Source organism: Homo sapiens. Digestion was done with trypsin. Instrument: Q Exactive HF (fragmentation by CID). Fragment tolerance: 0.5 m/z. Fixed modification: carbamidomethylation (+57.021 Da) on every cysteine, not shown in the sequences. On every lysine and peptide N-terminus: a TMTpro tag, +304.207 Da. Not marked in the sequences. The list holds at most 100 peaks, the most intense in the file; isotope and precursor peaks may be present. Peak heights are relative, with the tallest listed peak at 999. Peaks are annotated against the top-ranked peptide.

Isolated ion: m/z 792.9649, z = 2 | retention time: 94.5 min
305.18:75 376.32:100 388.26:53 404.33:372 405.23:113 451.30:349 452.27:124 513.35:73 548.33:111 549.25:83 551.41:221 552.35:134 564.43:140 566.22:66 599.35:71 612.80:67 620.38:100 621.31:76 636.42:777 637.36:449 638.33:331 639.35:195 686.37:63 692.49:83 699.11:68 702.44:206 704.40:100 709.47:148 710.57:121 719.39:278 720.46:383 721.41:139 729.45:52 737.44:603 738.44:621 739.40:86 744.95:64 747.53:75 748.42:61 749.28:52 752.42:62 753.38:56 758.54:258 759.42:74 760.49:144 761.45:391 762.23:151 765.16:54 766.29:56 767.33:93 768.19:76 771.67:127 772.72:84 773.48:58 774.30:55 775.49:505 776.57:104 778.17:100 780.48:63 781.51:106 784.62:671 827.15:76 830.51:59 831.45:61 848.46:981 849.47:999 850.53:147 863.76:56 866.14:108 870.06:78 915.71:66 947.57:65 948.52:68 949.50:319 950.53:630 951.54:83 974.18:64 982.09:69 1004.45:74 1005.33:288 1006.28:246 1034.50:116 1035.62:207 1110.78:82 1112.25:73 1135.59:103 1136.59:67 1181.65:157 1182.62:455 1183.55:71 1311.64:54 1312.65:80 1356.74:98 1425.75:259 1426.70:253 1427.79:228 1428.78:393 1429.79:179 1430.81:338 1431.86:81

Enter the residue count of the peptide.
Length: 9 residues.

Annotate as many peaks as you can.
376.32: a1+, 404.33: b1+, 405.23: b1+ 13C, 451.30: y1+, 452.27: y1+ 13C, 551.41: b2+, 620.38: b3-H2O+, 636.42: y3+, 709.47: a4+, 719.39: b4-H2O+, 737.44: b4+, 830.51: y5-H2O+, 831.45: y5-NH3+, 848.46: y5+, 947.57: y6+, 949.50: b6+, 1034.50: y7+, 1181.65: y8+

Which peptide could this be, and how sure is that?
VFSVPDGQK (very strong, 99%)

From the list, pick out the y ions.
y1, y3, y5, y6, y7 and y8.

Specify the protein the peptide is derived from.
WD repeat domain phosphoinositide-interacting protein 1 (WIPI1, Q5MNZ9), residues 213 to 221.

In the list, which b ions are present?
b1, b2, b4 and b6.